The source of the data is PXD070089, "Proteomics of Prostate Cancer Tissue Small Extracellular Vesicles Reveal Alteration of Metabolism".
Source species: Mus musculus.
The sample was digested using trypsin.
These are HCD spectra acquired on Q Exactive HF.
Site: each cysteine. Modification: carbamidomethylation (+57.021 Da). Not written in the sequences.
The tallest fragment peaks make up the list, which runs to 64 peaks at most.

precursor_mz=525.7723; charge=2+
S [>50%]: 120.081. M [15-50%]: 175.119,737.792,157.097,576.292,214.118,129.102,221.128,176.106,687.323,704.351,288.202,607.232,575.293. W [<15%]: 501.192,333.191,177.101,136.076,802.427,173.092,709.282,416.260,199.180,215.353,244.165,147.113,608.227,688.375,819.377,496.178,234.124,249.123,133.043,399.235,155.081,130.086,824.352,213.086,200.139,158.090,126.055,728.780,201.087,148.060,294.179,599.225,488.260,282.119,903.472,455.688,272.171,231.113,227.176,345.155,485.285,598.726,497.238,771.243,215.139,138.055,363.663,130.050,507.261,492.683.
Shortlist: {"FTNISGHFK": 0.98}
Calculated mass: 1049.5294 Da
Error: +0.6 ppm
Backbone bonds with an ion: 7 of 8
Source protein: Mucin-2 (Fcgbpl1, E9PVG8)
Observed mass: 1049.530 Da
Residues whose order the peaks leave open: G6-H7
Fragment ions: y(1) at 147.11, y(2) at 294.18, y(4) at 488.26, y(5) at 575.29, y(6) at 688.38, y(7) at 802.43, y(8) at 903.47, b(2) at 249.12, y(1)-H2O at 129.10, y(1)-NH3 at 130.09, b(2)-H2O at 231.11, b(3)-H2O at 345.16, a(2) at 221.13, SGH internal at 282.12, immonium F at 120.08